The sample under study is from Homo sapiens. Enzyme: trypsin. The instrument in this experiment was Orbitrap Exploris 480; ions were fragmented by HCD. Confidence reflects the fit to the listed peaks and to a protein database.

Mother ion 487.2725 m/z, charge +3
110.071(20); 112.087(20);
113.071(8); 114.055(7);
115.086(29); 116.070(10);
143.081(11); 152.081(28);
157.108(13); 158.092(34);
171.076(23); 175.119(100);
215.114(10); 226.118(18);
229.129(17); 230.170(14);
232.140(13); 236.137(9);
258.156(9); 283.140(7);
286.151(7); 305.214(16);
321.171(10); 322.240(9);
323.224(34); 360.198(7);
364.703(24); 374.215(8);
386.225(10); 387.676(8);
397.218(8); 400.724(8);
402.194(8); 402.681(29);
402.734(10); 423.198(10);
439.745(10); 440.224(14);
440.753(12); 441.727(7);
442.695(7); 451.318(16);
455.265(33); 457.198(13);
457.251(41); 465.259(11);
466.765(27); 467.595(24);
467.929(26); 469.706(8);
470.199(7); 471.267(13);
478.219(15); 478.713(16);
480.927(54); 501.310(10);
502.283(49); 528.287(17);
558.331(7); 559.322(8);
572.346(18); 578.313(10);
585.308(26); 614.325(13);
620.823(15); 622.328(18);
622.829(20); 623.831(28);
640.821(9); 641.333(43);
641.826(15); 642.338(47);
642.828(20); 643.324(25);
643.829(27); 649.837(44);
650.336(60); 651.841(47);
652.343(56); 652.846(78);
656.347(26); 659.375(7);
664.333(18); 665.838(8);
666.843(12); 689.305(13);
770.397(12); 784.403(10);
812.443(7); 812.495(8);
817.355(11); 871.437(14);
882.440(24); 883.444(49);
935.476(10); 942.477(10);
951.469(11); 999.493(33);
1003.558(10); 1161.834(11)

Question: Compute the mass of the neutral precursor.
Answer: 1458.796 Da, found by subtracting 1.00728 from the m/z and multiplying the difference by 3.

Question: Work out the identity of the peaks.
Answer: 175.119 is y(1) +R, 232.140 is y(2) +G, 360.198 is y(3) +Q, 457.251 is y(4) +P, 229.129 is y(4) 2+, 528.287 is y(5) +A, 585.308 is y(6) +G, 656.347 is y(7) +A, 784.403 is y(8) +Q, 871.437 is y(9) +S, 942.477 is y(10) +A, 999.493 is y(11) +G, 402.734 is b(5) 2+, 466.765 is b(7) 2+ +AG, 1003.558 is b(8) +A, 502.283 is b(8) 2+, 157.108 is y(1)-H2O, 158.092 is y(1)-NH3, 215.114 is y(2)-NH3, 440.224 is y(4)-NH3, 501.310 is b(2)-NH3, 572.346 is b(3)-NH3, 659.375 is b(4)-NH3, 226.118 is internal GAP, 283.140 is internal PQG, 112.087 is R-NH3 immonium, 305.214 is intact tag

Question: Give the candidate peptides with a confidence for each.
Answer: {"[TMTpro]-RGASQAGAPQGR": "99%"}

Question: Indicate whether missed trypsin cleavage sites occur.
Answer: Yes, 1; the enzyme did not cut after R1.

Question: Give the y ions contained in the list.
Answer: y1, y2, y3, y4, y5, y6, y7, y8, y9, y10 and y11.

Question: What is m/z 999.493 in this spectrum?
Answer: The signal at m/z 999.493 is annotated y(11): the last 11 residues (GASQAGAPQGR), charge 1+.

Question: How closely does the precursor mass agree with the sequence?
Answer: The m/z should be 487.2731 in theory, so the error is -1.3 ppm.